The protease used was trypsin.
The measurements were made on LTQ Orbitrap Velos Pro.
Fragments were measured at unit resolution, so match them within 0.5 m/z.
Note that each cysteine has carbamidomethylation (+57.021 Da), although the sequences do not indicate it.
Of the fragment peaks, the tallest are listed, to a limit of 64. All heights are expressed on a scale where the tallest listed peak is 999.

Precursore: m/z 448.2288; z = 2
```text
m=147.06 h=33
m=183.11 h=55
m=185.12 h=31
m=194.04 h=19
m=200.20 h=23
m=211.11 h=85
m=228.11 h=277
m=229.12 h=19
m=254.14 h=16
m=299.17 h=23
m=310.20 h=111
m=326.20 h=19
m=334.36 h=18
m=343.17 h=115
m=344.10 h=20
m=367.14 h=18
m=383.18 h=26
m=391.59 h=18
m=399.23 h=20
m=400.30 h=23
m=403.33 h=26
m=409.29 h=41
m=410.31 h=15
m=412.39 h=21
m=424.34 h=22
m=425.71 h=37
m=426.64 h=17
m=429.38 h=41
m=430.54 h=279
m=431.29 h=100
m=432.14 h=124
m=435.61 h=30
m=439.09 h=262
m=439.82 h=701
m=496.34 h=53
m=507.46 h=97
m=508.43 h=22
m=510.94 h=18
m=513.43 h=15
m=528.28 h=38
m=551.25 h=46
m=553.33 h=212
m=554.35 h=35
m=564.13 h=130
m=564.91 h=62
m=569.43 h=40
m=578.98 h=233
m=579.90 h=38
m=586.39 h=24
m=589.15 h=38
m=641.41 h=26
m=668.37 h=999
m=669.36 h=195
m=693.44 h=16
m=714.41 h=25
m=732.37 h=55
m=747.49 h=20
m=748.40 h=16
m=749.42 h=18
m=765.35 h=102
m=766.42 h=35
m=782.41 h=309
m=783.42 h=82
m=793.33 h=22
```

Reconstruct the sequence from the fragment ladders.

The precursor's neutral mass is 894.443 Da, given m/z 448.2288 and charge 2+.

With water plus a proton (19.018) as the starting point, the y ladder from the C-terminus reads:
y1 147.06: +128.04 = K/Q
y2 310.20: +163.14 = Y
y3 409.29: +99.09 = V
y4 496.34: +87.05 = S
y5 553.33: +56.99 = G
y6 668.37: +115.04 = D
y7 782.41: +114.04 = N
The last y ion falls 113.04 short of MH+, which corresponds to L/I

b ladder (N-terminus first), start = proton (1.007):
b2 228.11: +227.10 = a gap that could be A + R, or K/Q + V, or L/I + N
b3 343.17: +115.06 = D
b4 400.30: +57.13 = G
b? 586.39: +186.09 = a gap that could be W, or A + D, or E + G, or S + V
b? 749.42: +163.03 = Y
From the last b ion to the whole peptide (MH+, less water): 128.02 = K/Q

Sequence matched: LNDGSVYK (theoretical mass 894.445 Da). Caveat: nothing in these steps tells L from I or K from Q.

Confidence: 99%
Fragment ions:
* 147.06 = y1
* 200.20 = a2
* 211.11 = b2-NH3
* 228.11 = b2
* 310.20 = y2
* 343.17 = b3
* 383.18 = b4-NH3
* 400.30 = b4
* 409.29 = y3
* 410.31 = y3 13C
* 439.09 = prec-H2O^2
* 496.34 = y4
* 553.33 = y5
* 554.35 = y5 13C
* 586.39 = b6
* 668.37 = y6
* 669.36 = y6 13C
* 732.37 = b7-NH3
* 749.42 = b7
* 765.35 = y7-NH3
* 766.42 = y7-NH3 13C
* 782.41 = y7
* 783.42 = y7 13C